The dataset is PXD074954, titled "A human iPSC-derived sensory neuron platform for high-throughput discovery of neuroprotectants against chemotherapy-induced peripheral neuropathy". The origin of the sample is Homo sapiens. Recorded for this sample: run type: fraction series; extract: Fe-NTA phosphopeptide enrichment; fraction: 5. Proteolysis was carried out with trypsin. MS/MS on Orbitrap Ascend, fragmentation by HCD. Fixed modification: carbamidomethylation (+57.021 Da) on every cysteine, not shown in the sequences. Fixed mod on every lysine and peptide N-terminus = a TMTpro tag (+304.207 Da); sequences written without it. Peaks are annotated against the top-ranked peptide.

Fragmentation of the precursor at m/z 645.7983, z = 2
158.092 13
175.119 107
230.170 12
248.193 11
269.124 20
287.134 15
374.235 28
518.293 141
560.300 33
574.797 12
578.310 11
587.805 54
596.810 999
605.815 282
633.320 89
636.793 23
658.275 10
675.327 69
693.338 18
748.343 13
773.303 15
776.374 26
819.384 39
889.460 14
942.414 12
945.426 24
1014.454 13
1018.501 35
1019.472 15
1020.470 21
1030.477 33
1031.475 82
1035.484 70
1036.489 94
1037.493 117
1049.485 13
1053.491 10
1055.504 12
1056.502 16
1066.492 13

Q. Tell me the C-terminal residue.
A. It is arginine (R).

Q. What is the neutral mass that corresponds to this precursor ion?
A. Neutral mass: 1289.582 Da; formula: (m/z − 1.00728) × 2.

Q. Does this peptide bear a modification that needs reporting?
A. Yes. Present: phosphorylation on S2.

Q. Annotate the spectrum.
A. y(1)-NH3+ = 158.092, y(1)+ = 175.119, y(2)-NH3+ = 287.134, b(3)-H3PO4+ = 560.300, prec-H3PO4++ = 596.810, y(5)+ = 633.320, prec-H2O++ = 636.793, b(3)+ = 658.275, y(6)+ = 748.343, b(5)-H3PO4+ = 776.374, b(6)-H3PO4+ = 889.460, b(7)-H3PO4+ = 1018.501

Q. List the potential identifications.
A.
  AS[Phospho]DSELER (confidence 85%)
  S[Phospho]ADSELER (confidence 10%)
The order of two neighbouring residues is in doubt.

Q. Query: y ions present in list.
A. y1, y5 and y6.

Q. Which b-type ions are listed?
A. b3.